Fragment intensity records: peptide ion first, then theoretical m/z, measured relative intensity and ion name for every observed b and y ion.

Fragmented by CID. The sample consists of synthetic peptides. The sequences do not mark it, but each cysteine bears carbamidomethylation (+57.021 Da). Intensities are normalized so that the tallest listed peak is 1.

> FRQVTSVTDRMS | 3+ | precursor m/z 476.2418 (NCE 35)
(237.0903 0.010) y2
(266.1555 0.010) b4(2+)
(304.1768 0.020) b2
(305.1367 0.260) y5(2+)
(316.6794 0.200) b5(2+)
(354.6709 0.130) y6(2+)
(360.1954 0.080) b6(2+)
(393.1915 0.050) y3
(398.1869 0.120) y7(2+)
(409.7296 0.660) b7(2+)
(432.2354 0.050) b3
(448.7108 0.130) y8(2+)
(460.2534 0.200) b8(2+)
(498.2449 0.010) y9(2+)
(508.2184 0.340) y4
(517.7669 0.040) b9(2+)
(531.3038 0.060) b4
(595.8174 0.090) b10(2+)
(609.2661 1.000) y5
(632.3515 0.130) b5
(661.3377 0.450) b11(2+)
(708.3345 0.060) y6
(719.3835 0.120) b6
(795.3665 0.100) y7
(818.4519 0.100) b7

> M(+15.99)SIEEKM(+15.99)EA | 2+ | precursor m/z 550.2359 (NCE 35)
(219.0975 0.051) y2
(235.0747 0.252) b2
(312.1389 0.010) y5(2+)
(348.1588 0.414) b3
(366.1329 0.061) y3
(367.6731 0.020) b6(2+)
(433.2022 0.061) y7(2+)
(441.1908 0.040) b7(2+)
(476.7182 0.030) y8(2+)
(477.2014 0.273) b4
(494.2279 0.192) y4
(505.7121 1.000) b8(2+)
(606.2440 0.121) b5
(623.2705 0.212) y5
(734.3389 0.172) b6
(752.3131 0.485) y6
(865.3972 0.202) y7
(881.3743 0.192) b7
(952.4292 0.030) y8

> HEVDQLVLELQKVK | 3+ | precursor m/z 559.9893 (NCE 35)
(183.5922 0.010) b3(2+)
(246.1812 0.070) y2
(267.1088 0.130) b2
(305.1350 0.050) b5(2+)
(308.2130 0.060) y5(2+)
(361.6770 0.190) b6(2+)
(366.1772 0.050) b3
(372.7343 0.030) y6(2+)
(374.2762 0.090) y3
(411.2112 0.340) b7(2+)
(429.2764 0.480) y7(2+)
(467.7533 0.140) b8(2+)
(478.8106 0.290) y8(2+)
(481.2041 0.140) b4
(502.3347 0.200) y4
(532.2745 0.140) b9(2+)
(535.3526 0.080) y9(2+)
(588.8166 0.040) b10(2+)
(599.3819 0.140) y10(2+)
(609.2627 0.580) b5
(615.4188 0.460) y5
(652.8459 0.010) b11(2+)
(656.8954 0.110) y11(2+)
(706.4296 0.680) y12(2+)
(716.8934 0.040) b12(2+)
(722.3468 1.000) b6
(744.4614 0.620) y6
(766.4276 0.680) b13(2+)
(770.9509 0.790) y13(2+)
(821.4152 0.730) b7
(857.5455 1.000) y7
(934.4993 0.130) b8
(956.6139 0.180) y8
(1063.5419 0.140) b9
(1176.6259 0.040) b10
(1304.6844 0.070) b11

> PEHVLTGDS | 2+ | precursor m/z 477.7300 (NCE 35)
(221.0768 0.060) y2
(278.0983 0.090) y3
(364.1616 0.200) b3
(364.6823 0.030) y7(2+)
(379.1460 0.250) y4
(425.2087 1.000) b8(2+)
(429.2036 0.030) y8(2+)
(463.2299 0.220) b4
(492.2300 0.080) y5
(576.3140 0.350) b5
(591.2985 0.030) y6
(677.3617 0.260) b6
(728.3574 0.010) y7
(734.3832 0.080) b7
(849.4101 0.110) b8

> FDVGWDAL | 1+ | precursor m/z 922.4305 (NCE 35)
(419.1925 0.010) b4
(504.2453 0.030) y4
(561.2667 0.060) y5
(605.2719 0.380) b5
(660.3351 0.250) y6
(720.2988 0.460) b6
(775.3621 0.040) y7
(791.3359 1.000) b7

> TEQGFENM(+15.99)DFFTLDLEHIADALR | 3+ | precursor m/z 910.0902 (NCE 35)
(359.2401 0.151) y3
(398.2272 0.030) y7(2+)
(416.1776 0.030) b4
(462.7485 0.015) y8(2+)
(474.2671 0.015) y4
(519.2905 0.061) y9(2+)
(545.3042 0.121) y5
(563.2460 0.045) b5
(576.8040 0.030) y10(2+)
(633.3461 0.030) y11(2+)
(658.3882 0.061) y6
(683.8699 0.121) y12(2+)
(692.2886 0.045) b6
(757.4041 0.121) y13(2+)
(795.4471 0.061) y7
(806.3315 0.091) b7
(830.9383 0.136) y14(2+)
(888.4518 0.076) y15(2+)
(924.4897 0.061) y8
(953.3669 0.030) b8
(961.9695 0.182) y16(2+)
(1018.9910 0.576) y17(2+)
(1035.9412 0.015) b17(2+)
(1037.5739 0.045) y9
(1068.3939 0.030) b9
(1083.5122 0.667) y18(2+)
(1092.4832 0.030) b18(2+)
(1152.6007 0.045) y10
(1157.0464 0.288) y19(2+)
(1185.5571 1.000) y20(2+)
(1249.5864 0.091) y21(2+)
(1265.6848 0.015) y11
(1277.5758 0.030) b22(2+)
(1366.7325 0.015) y12

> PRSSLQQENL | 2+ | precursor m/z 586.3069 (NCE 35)
(246.1448 0.081) y2
(254.1611 0.051) b2
(341.1932 0.020) b3
(375.1874 0.030) y3
(399.2169 0.030) b7(2+)
(428.2252 0.020) b4
(463.7382 0.101) b8(2+)
(503.2460 0.232) y4
(520.7596 1.000) b9(2+)
(541.3093 0.111) b5
(631.3046 0.040) y5
(669.3679 0.232) b6
(797.4265 0.182) b7
(918.4527 0.030) y8
(926.4690 0.242) b8
(1040.5120 0.030) b9

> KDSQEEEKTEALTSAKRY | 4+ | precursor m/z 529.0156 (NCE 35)
(312.6768 0.050) y5(2+)
(338.1823 0.020) y2
(363.2007 0.070) y6(2+)
(380.5400 0.010) y10(3+)
(419.7427 0.020) y7(2+)
(423.6774 0.040) b7(2+)
(455.2613 0.050) y8(2+)
(466.2773 0.180) y3
(497.2387 0.030) b13(3+)
(509.2667 0.110) y13(3+)
(519.7825 0.020) y9(2+)
(537.3143 0.050) y4
(538.2487 0.010) b9(2+)
(552.2809 0.020) y14(3+)
(570.3064 0.230) y10(2+)
(588.2624 0.020) b5
(594.9671 0.020) y15(3+)
(602.7700 0.020) b10(2+)
(624.3464 0.390) y5
(634.3539 0.050) y11(2+)
(638.2886 0.060) b11(2+)
(662.3201 1.000) y17(3+)
(694.8306 0.060) b12(2+)
(698.8752 0.050) y12(2+)
(717.3050 0.050) b6
(725.3940 0.090) y6
(763.3965 0.030) y13(2+)
(827.9178 0.040) y14(2+)
(846.3476 0.030) b7

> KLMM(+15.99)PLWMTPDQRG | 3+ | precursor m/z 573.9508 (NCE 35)
(187.1170 0.029) b3(2+)
(242.1863 0.029) b2
(286.6430 0.377) y5(2+)
(309.1611 0.014) b5(2+)
(337.1668 0.217) y6(2+)
(360.1990 1.000) y3
(365.7032 0.029) b6(2+)
(373.2268 0.072) b3
(402.6871 0.101) y7(2+)
(458.7428 0.246) b7(2+)
(475.2259 0.159) y4
(495.7267 0.130) y8(2+)
(520.2622 0.203) b4
(524.2631 0.493) b8(2+)
(552.2687 0.217) y9(2+)
(600.7952 0.174) y10(2+)
(617.3149 0.043) b5
(623.3133 0.043) b10(2+)
(673.3264 0.464) y6
(674.3129 0.203) y11(2+)
(680.8267 0.029) b11(2+)
(730.3990 0.232) b6
(739.8331 0.116) y12(2+)
(744.8560 0.029) b12(2+)
(796.3751 0.058) y13(2+)
(804.3669 0.087) y7
(822.9066 0.029) b13(2+)
(916.4783 0.130) b7
(990.4462 0.014) y8
(1047.5188 0.072) b8
(1148.5665 0.116) b9

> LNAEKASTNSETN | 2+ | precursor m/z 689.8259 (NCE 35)
(228.1343 0.070) b2
(234.1084 0.170) y2
(299.1714 0.070) b3
(363.1510 0.020) y3
(428.2140 0.120) b4
(450.1831 0.120) y4
(508.7540 0.020) b10(2+)
(540.7438 0.020) y10(2+)
(556.3090 0.150) b5
(564.2260 0.160) y5
(573.2753 0.110) b11(2+)
(576.2624 0.130) y11(2+)
(623.7991 1.000) b12(2+)
(627.3461 0.360) b6
(633.2839 0.060) y12(2+)
(665.2737 0.240) y6
(714.3781 0.310) b7
(752.3057 0.170) y7
(815.4258 0.190) b8
(823.3428 0.160) y8
(929.4687 0.380) b9
(951.4378 0.150) y9
(1016.5007 0.110) b10
(1080.4803 0.120) y10
(1145.5433 0.590) b11
(1151.5175 0.230) y11
(1246.5909 0.110) b12

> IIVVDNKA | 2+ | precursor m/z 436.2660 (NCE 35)
(227.1754 0.400) b2
(323.1819 0.030) y6(2+)
(326.2438 0.130) b3
(332.1928 0.060) y3
(379.7240 0.020) y7(2+)
(391.7422 0.120) b7(2+)
(425.3122 0.060) b4
(447.2198 0.070) y4
(540.3392 0.040) b5
(546.2882 0.200) y5
(645.3566 1.000) y6
(758.4407 0.030) y7
(782.4771 0.030) b7

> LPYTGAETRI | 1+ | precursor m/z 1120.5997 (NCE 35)
(389.2507 0.100) y3
(603.3137 0.010) b6
(646.3519 0.020) y6
(732.3563 0.030) b7
(747.3995 0.060) y7
(833.4039 0.010) b8
(910.4629 0.130) y8
(989.5051 0.240) b9
(1007.5156 1.000) y9